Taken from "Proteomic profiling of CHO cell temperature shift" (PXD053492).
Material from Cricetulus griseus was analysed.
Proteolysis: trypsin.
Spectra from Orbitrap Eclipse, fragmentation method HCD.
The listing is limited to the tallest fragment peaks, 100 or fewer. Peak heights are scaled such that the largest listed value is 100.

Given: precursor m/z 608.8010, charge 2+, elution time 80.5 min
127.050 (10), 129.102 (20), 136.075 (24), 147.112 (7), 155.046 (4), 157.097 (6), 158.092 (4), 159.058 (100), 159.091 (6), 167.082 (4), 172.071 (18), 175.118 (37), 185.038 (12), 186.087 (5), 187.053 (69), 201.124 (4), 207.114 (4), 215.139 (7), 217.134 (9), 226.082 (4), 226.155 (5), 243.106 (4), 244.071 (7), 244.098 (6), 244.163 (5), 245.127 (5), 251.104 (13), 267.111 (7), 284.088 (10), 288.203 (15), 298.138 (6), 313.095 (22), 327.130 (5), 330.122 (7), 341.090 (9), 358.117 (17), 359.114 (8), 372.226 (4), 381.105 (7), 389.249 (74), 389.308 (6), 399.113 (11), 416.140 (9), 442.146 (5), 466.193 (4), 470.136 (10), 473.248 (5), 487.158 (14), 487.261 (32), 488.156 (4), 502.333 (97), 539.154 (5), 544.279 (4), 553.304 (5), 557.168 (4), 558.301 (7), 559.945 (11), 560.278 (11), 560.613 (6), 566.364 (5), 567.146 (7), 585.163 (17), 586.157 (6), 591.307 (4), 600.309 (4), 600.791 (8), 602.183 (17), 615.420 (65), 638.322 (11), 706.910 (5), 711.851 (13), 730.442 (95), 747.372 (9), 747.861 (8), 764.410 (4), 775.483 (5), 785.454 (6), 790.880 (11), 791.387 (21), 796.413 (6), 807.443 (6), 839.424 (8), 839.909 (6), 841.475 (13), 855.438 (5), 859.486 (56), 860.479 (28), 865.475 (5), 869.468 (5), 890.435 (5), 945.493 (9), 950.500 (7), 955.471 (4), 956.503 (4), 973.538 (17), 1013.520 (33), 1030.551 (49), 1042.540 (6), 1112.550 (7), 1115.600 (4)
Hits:
1. YYC[Carbamidomethyl]DTIILR (confidence 0.90)
PTMs: carbamidomethylation on C3
Intensity explained: 19%
Bond coverage: 5 of 8
Residues whose order the peaks leave open: T5-I7
Fragment assignments: y1 (175.118), y2 (288.203), y5 (615.420), y6 (730.442), b2 (327.130), b3 (487.158), b4 (602.183), y1-NH3 (158.092), imm Y (136.075)